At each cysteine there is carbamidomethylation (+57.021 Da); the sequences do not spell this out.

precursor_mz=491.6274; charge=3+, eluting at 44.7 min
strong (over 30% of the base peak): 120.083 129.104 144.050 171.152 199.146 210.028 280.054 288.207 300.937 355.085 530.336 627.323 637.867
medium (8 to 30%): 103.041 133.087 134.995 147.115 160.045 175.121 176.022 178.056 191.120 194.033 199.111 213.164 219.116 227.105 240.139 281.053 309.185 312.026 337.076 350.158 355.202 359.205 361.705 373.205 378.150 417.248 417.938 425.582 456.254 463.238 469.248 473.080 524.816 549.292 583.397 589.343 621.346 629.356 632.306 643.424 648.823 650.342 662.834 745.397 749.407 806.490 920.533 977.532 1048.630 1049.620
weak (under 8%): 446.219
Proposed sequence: VVPEKNYLIELR, high
Theoretical neutral mass: 1471.8399 Da | Precursor mass error: +13.9 ppm | Matched intensity: 33% | Bonds covered: 10 of 11 | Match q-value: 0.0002 | Measured neutral mass: 1471.860 Da
Fragment annotation:
m/z 171.15: a2
m/z 175.12: y1
m/z 199.15: b2
m/z 288.21: y2
m/z 355.20: PEK internal
m/z 417.25: y3
m/z 425.58: y10 3+
m/z 469.25: PEKN internal
m/z 524.82: y8 2+
m/z 530.34: y4
m/z 589.34: y9 2+
m/z 629.36: y10-NH3 2+
m/z 637.87: y10 2+
m/z 643.42: y5
m/z 745.40: PEKNYL internal
m/z 806.49: y6
m/z 920.53: y7
m/z 1048.63: y8

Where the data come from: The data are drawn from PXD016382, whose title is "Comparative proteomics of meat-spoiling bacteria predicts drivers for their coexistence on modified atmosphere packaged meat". Sample conditions: material: bacterial cells; medium: meat simulation medium; time: exponential growth phase. The digestion used trypsin. Spectra were acquired by HCD fragmentation; the instrument was Q Exactive HF-X.